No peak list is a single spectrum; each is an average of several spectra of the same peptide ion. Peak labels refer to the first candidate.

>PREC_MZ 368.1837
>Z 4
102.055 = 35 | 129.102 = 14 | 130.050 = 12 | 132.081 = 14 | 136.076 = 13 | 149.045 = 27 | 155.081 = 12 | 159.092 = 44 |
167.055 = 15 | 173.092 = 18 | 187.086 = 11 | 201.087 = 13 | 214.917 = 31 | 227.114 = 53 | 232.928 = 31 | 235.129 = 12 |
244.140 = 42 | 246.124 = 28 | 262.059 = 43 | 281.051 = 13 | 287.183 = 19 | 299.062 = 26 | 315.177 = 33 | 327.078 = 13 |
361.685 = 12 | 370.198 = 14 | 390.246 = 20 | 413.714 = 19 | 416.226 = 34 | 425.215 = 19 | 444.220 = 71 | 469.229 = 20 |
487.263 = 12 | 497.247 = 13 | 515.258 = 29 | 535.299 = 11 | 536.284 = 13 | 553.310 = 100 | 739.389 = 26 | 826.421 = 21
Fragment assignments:
- y3, 390.25
- y4, 553.31
- y5, 739.39
- y5(2+), 370.20
- y6, 826.42
- y6(2+), 413.71
- b2, 244.14
- b3, 315.18
- b4, 444.22
- b5, 515.26
- y1-H2O, 129.10
- y4-H2O, 535.30
- y4-NH3, 536.28
- y5-NH3(2+), 361.69
- y7-H2O(2+), 469.23
- b2-NH3, 227.11
- b5-H2O, 497.25
- a3, 287.18
- a4, 416.23
- a5, 487.26
- internal AE-CO, 173.09
- internal AE, 201.09
- immonium E, 102.06
- immonium Y, 136.08
- immonium W, 159.09
Top hit: SRAEAESWYRSK, probability 99%
Mods: none; Theoretical neutral mass: 1468.7059 Da; Bonds covered: 8 of 11; Stretches of unproven order: S1-R2, R10-K12

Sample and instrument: Source organism: Homo sapiens. Fragmentation type: HCD.